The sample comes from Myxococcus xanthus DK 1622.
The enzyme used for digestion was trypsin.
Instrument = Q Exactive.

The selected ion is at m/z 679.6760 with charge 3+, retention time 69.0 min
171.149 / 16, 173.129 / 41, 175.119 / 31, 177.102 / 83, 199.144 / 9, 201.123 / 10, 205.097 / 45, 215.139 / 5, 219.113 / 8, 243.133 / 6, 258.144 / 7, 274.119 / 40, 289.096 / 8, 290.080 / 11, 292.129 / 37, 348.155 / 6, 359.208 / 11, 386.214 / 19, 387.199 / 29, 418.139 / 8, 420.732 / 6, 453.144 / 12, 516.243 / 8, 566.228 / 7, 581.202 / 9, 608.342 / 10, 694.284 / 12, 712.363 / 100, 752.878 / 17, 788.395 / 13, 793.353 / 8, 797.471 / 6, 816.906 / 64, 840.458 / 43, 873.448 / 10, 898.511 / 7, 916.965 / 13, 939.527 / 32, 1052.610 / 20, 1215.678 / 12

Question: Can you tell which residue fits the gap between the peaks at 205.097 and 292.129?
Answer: Spacing 87.032 -> serine (S), residue mass 87.032.

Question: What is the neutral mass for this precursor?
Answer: The neutral mass is 2036.006 Da, from (m/z − 1.00728) × 3.

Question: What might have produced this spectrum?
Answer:
1) GFSLGAC[Carbamidomethyl]EYLVKPVEPDR (prob. 99%)

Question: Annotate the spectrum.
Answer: 712.363 is y6, 177.102 is a2, 816.906 is y14(2+), 205.097 is b2, 840.458 is y7, 173.129 is internal SL-CO, 274.119 is b3-H2O, 292.129 is b3, 939.527 is y8, 175.119 is y1, 387.199 is y3, 1052.610 is y9, 752.878 is y12(2+), 916.965 is y16(2+), 788.395 is y13(2+), 453.144 is internal C[Carbamidomethyl]EY, 1215.678 is y10, 290.080 is internal C[Carbamidomethyl]E, 201.123 is internal SL, 873.448 is y15(2+), 608.342 is y10(2+), 289.096 is internal GAC[Carbamidomethyl], 516.243 is y4, 418.139 is internal GAC[Carbamidomethyl]E, 566.228 is internal C[Carbamidomethyl]EYL, 258.144 is internal SLG, 420.732 is y7(2+)

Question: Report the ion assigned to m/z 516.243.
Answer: Peak m/z 516.243 -> y4: the last 4 residues (EPDR), charge 1+.

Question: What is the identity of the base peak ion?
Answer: The peak at m/z 712.363 is the ion y6, which here means the last 6 residues (PVEPDR), charge 1+.